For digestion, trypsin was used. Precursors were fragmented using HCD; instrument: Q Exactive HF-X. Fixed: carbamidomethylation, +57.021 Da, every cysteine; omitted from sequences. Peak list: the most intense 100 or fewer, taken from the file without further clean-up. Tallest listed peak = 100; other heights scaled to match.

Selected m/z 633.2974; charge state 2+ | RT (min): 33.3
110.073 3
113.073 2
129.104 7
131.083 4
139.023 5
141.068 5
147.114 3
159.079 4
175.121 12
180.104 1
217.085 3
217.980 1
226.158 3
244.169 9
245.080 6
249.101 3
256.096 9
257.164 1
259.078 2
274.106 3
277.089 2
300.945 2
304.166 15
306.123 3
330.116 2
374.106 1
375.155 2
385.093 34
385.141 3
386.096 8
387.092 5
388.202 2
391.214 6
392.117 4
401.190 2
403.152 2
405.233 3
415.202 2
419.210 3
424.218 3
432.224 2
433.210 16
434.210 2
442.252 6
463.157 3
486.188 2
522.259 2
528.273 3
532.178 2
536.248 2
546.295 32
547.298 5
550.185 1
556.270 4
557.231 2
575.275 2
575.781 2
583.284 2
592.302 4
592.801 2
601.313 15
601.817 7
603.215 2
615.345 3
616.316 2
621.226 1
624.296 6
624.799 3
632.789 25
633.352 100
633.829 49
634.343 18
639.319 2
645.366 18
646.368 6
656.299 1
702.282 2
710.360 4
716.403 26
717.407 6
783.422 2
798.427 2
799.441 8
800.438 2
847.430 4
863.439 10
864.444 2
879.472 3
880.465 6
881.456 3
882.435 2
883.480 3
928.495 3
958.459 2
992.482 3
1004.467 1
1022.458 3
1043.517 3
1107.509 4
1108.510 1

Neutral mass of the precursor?
1264.580 Da, the result of (m/z minus 1.00728) times 2.

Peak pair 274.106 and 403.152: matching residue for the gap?
Here the gap is 129.046, a match for glutamate (E) with its residue mass of 129.043.

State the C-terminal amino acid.
R, arginine.

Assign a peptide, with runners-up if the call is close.
GTDEM(ox)AVIEER
Probability correct: 99%
Other candidates: none

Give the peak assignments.
131.083  a2+
141.068  b2-H2O+
159.079  b2+
175.121  y1+
217.085  int TD
245.080  int DE
256.096  b3-H2O+
259.078  int EM(ox)-H2O
274.106  b3+
277.089  int EM(ox)
304.166  y2+
374.106  int DEM(ox)-H2O
375.155  a4+
385.141  b4-H2O+
392.117  int DEM(ox)
403.152  b4+
415.202  y3-H2O+
432.224  y7++
433.210  y3+
434.210  y3+ isotope
463.157  int DEM(ox)A
486.188  b5-CH4SO+
532.178  b5-H2O+
546.295  y4+
547.298  y4+ isotope
550.185  b5+
557.231  b6-CH4SO+
603.215  b6-H2O+
621.226  b6+
624.296  p-H2O++
624.799  p-H2O++ isotope
645.366  y5+
646.368  y5+ isotope
656.299  b7-CH4SO+
702.282  b7-H2O+
716.403  y6+
717.407  y6+ isotope
799.441  y7-CH4SO+
800.438  y7-CH4SO+ isotope
863.439  y7+
864.444  y7+ isotope
992.482  y8+
1043.517  y9-CH4SO+
1107.509  y9+
1108.510  y9+ isotope

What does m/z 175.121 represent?
At m/z 175.121: y1+, corresponding to the last residue (R), charge 1+.

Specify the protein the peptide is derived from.
Guanylate kinase (gmk, A0AAW9K6Q4, Carnobacterium maltaromaticum), residues 139 to 149.

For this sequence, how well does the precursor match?
Theoretical m/z 633.2875; mass error +15.6 ppm.

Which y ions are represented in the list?
y1, y2, y3, y4, y5, y6, y7, y8 and y9.